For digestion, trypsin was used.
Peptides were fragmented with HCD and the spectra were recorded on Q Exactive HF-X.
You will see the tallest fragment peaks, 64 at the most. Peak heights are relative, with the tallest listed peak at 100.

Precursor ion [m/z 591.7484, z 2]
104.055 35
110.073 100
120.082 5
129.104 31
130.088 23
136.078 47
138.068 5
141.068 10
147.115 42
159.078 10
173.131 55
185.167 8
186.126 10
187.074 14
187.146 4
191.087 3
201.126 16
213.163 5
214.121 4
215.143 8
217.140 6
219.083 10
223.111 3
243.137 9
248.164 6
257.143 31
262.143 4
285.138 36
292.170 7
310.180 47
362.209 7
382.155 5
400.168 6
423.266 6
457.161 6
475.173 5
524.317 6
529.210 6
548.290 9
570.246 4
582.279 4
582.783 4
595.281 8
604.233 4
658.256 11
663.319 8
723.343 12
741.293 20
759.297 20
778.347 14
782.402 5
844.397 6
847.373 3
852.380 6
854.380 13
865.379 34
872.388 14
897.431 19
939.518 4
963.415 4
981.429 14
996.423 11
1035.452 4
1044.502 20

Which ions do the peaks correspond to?
104.055 imm(M); 129.104 y1-H2O; 130.088 y1-NH3; 147.115 y1; 159.078 a2; 187.074 b2; 248.164 y2; 362.209 y3; 548.290 y4; 663.319 y5; 778.347 y6; 847.373 y7-H2O; 865.379 y7; 996.423 y8

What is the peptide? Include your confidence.
- ADMSDDWNTK (prob. 0.99)
Probable second peptide in the scan: HFDEETIYK [z=2] - 285.138 b2; 310.180 y2; 400.168 b3; 423.266 y3; 524.317 y4; 529.210 b4; 658.256 b5; 782.402 y6; 872.388 b7; 897.431 y7; 1035.452 b8; 1044.502 y8